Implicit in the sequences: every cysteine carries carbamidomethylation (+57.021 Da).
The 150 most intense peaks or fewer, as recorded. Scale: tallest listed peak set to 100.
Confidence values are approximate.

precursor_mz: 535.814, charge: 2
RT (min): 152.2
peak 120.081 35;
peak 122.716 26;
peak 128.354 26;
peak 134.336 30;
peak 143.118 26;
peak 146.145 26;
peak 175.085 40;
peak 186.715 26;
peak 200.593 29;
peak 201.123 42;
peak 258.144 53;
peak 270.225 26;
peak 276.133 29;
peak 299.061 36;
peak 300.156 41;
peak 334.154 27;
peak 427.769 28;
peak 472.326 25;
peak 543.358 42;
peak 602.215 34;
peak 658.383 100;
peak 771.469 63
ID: ADILDAALLR
Reliability: good
Modified residues: none
Formula: C47H83N13O15
Monoisotopic mass: 1069.6132 Da
Intensity explained: 33%
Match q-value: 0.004
Order taken from the database: A1-I3, A7-R10
Identified fragments: 472.326 y4; 543.358 y5 +A; 658.383 y6 +D; 771.469 y7 +L; 300.156 b3 +ADI

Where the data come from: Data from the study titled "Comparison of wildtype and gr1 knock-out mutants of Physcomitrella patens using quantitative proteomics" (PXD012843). Sample source (organism): Physcomitrium patens. Sample conditions: material: protonema; treatment: low light; mixed genotypes: wild type background (plastid roGFP2 sensor line) and gr1 knockout. enzyme=trypsin. Instrument and fragmentation method: Q Exactive, HCD.